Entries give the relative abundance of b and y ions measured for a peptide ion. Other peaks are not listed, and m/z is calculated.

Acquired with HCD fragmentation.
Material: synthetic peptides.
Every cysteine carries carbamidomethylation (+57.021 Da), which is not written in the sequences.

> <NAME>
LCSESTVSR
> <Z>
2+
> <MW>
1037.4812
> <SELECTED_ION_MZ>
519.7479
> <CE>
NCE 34
Ion m/z	rel. int.	assignment
175.119	0.100	y1
262.151	0.049	y2
274.122	0.227	b2
361.154	0.013	b3
361.219	0.043	y3
462.267	0.063	y4
463.206	0.124	y8^2
549.299	0.222	y5
678.342	0.197	y6
765.374	1.000	y7
925.404	0.219	y8
//

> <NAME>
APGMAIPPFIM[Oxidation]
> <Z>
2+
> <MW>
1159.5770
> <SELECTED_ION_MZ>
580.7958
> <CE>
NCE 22
Ion m/z	rel. int.	assignment
166.053	0.461	y1
279.137	0.270	y2
357.159	0.055	b4
428.196	0.077	b5
541.280	0.671	b6
620.311	1.000	y5
733.395	0.045	y6
882.454	0.349	b9
995.538	0.411	b10
//

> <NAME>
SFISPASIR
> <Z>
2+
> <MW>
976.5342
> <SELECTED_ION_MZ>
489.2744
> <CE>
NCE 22
Ion m/z	rel. int.	assignment
175.119	0.010	y1
235.108	0.730	b2
272.166	0.190	y5^2
288.203	0.003	y2
315.682	0.040	y6^2
348.192	0.268	b3
372.224	0.119	y7^2
375.235	0.012	y3
435.224	0.183	b4
445.758	0.025	y8^2
446.272	0.019	y4
543.325	0.631	y5
603.314	0.003	b6
630.357	1.000	y6
690.346	0.346	b7
743.441	0.793	y7
//

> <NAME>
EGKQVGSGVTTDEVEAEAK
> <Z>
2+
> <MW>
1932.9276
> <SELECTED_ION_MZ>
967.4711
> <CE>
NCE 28
Ion m/z	rel. int.	assignment
147.113	0.060	y1
218.150	0.240	y2
315.166	0.156	b3
347.193	0.103	y3
418.230	0.192	y4
443.225	0.437	b4
542.293	0.389	b5
547.272	0.177	y5
599.315	0.063	b6
646.341	0.122	y6
686.347	0.069	b7
775.383	0.163	y7
842.437	0.133	b9
874.439	0.133	y17^2
890.410	0.091	y8
902.950	0.084	y18^2
991.458	0.127	y9
1092.505	0.423	y10
1191.574	0.115	y11
1248.595	0.354	y12
1335.627	0.258	y13
1392.649	1.000	y14
1491.717	0.442	y15
1619.776	0.134	y16
1716.792	0.083	b17
//

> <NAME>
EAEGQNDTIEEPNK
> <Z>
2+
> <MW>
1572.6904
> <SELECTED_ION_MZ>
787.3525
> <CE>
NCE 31
Ion m/z	rel. int.	assignment
147.113	0.071	y1
201.087	0.191	b2
261.156	0.089	y2
330.130	0.059	b3
358.208	1.000	y3
387.151	0.018	b4
487.251	0.228	y4
515.210	0.032	b5
616.294	0.302	y5
629.253	0.015	b6
687.313	0.017	y12^2
729.378	0.173	y6
830.425	0.198	y7
845.327	0.015	b8
945.452	0.182	y8
958.411	0.022	b9
1059.495	0.335	y9
1187.554	0.038	y10
1244.575	0.219	y11
1373.618	0.054	y12
//

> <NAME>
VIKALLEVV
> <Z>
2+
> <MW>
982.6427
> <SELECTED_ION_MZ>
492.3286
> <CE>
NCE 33
Ion m/z	rel. int.	assignment
118.086	0.890	y1
213.160	0.166	b2
217.155	0.635	y2
319.734	0.020	b6^2
341.255	0.058	b3
384.255	0.063	b7^2
412.292	0.245	b4
525.376	0.293	b5
638.460	0.332	b6
767.503	1.000	b7
771.497	0.281	y7
866.571	0.139	b8
884.582	0.039	y8
//

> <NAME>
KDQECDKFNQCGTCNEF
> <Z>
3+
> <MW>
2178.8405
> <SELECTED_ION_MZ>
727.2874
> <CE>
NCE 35
Ion m/z	rel. int.	assignment
166.086	1.000	y1
244.129	0.199	b2
295.129	0.030	y2
372.188	0.102	b3
409.172	0.042	y3
501.230	0.134	b4
583.251	0.075	b9^2
647.280	0.119	b10^2
661.261	0.135	b5
755.806	0.105	b12^2
776.288	0.341	b6
806.330	0.090	b13^2
904.383	0.083	b7
943.367	0.089	b15^2
1051.451	0.053	b8
//

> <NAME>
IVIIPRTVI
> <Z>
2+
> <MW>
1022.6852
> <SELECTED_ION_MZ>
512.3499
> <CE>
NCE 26
Ion m/z	rel. int.	assignment
132.102	0.015	y1
213.160	0.582	b2
231.170	0.002	y2
293.190	0.025	y5^2
326.244	0.266	b3
349.732	0.010	y6^2
397.268	0.003	b7^2
406.274	0.011	y7^2
439.328	0.033	b4
446.803	0.004	b8^2
455.808	0.008	y8^2
488.319	0.006	y4
585.372	0.661	y5
692.482	0.001	b6
698.456	0.275	y6
793.529	0.008	b7
811.540	1.000	y7
892.598	0.014	b8
910.608	0.062	y8
//

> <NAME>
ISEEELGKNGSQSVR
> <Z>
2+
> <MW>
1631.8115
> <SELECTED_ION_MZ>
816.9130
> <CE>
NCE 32
Ion m/z	rel. int.	assignment
175.119	0.102	y1
201.123	0.055	b2
274.187	0.018	y2
330.166	0.048	b3
361.219	0.059	y3
459.209	0.109	b4
466.749	0.057	y9^2
489.278	0.023	y4
523.291	0.086	y10^2
576.310	0.054	y5
587.812	0.120	y11^2
633.331	0.245	y6
652.334	0.156	y12^2
701.335	0.076	b6
716.855	0.274	y13^2
747.374	0.540	y7
758.357	0.023	b7
760.371	0.508	y14^2
875.469	0.253	y8
886.452	0.024	b8
932.491	1.000	y9
1000.495	0.029	b9
1045.575	0.410	y10
1174.617	0.171	y11
1303.660	0.080	y12
1432.703	0.024	y13
//

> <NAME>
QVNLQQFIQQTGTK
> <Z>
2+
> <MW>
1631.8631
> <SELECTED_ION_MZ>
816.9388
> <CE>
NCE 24
Ion m/z	rel. int.	assignment
147.113	0.114	y1
228.134	0.522	b2
248.160	0.076	y2
305.182	0.305	y3
342.177	0.361	b3
406.230	0.387	y4
455.261	0.350	b4
534.288	0.400	y5
583.320	0.243	b5
589.812	0.137	y10^2
646.354	0.086	y11^2
662.347	0.817	y6
703.375	0.094	y12^2
711.378	0.106	b6
752.910	0.057	y13^2
775.431	0.569	y7
858.447	0.098	b7
922.499	0.932	y8
971.531	0.117	b8
1050.558	1.000	y9
1099.589	0.066	b9
1178.616	0.814	y10
1227.648	0.057	b10
1291.700	0.293	y11
1328.696	0.029	b11
1405.743	0.648	y12
1486.765	0.024	b13
1504.812	0.019	y13
//

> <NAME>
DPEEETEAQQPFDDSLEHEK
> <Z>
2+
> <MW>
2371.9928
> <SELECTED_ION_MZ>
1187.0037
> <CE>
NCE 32
Ion m/z	rel. int.	assignment
213.087	0.062	b2
276.155	0.017	y2
342.130	0.213	b3
413.214	0.186	y3
471.172	0.251	b4
542.257	0.110	y4
600.215	0.290	b5
655.341	0.041	y5
701.262	0.185	b6
742.373	0.182	y6
830.305	0.236	b7
857.400	0.192	y7
887.400	0.033	y15^2
901.342	0.315	b8
951.921	0.018	y16^2
972.427	0.087	y8
1016.443	0.061	y17^2
1029.401	0.190	b9
1119.495	0.043	y9
1129.490	0.278	y19^2
1157.459	0.138	b10
1216.548	1.000	y10
1344.607	0.092	y11
1472.665	0.088	y12
1543.702	0.142	y13
1672.745	0.019	y14
1773.793	0.017	y15
//

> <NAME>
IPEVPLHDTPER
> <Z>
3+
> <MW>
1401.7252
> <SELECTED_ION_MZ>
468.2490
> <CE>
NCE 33
Ion m/z	rel. int.	assignment
175.119	0.136	y1
211.144	0.072	b2
304.162	0.011	y2
340.187	0.015	b3
377.678	0.544	y6^2
401.214	0.168	y3
434.220	0.097	y7^2
482.746	1.000	y8^2
502.262	0.406	y4
532.280	0.472	y9^2
536.308	0.121	b5
596.801	0.130	y10^2
617.289	0.456	y5
645.328	0.264	y11^2
649.392	0.010	b6
754.348	0.277	y6
867.432	0.103	y7
964.485	0.693	y8
1063.553	0.053	y9
1192.596	0.020	y10
//

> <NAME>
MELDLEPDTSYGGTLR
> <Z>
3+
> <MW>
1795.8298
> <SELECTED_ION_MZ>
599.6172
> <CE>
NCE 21
Ion m/z	rel. int.	assignment
175.119	0.277	y1
261.090	0.278	b2
333.682	0.260	y6^2
446.272	0.247	y4
503.294	1.000	y5
533.762	0.651	y10^2
666.357	0.538	y6
731.328	0.610	b6
753.389	0.243	y7
969.464	0.277	y9
1066.516	0.229	y10
1131.487	0.205	b10
//

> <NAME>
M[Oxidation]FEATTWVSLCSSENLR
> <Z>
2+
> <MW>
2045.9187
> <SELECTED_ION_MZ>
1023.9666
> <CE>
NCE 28
Ion m/z	rel. int.	assignment
175.119	0.083	y1
295.111	0.389	b2
424.154	0.283	b3
495.191	0.200	b4
596.238	0.064	b5
705.353	0.136	y6
865.383	0.482	y7
978.467	0.264	y8
1065.499	1.000	y9
1164.568	0.516	y10
1350.647	0.354	y11
1451.695	0.143	y12
1552.742	0.162	y13
//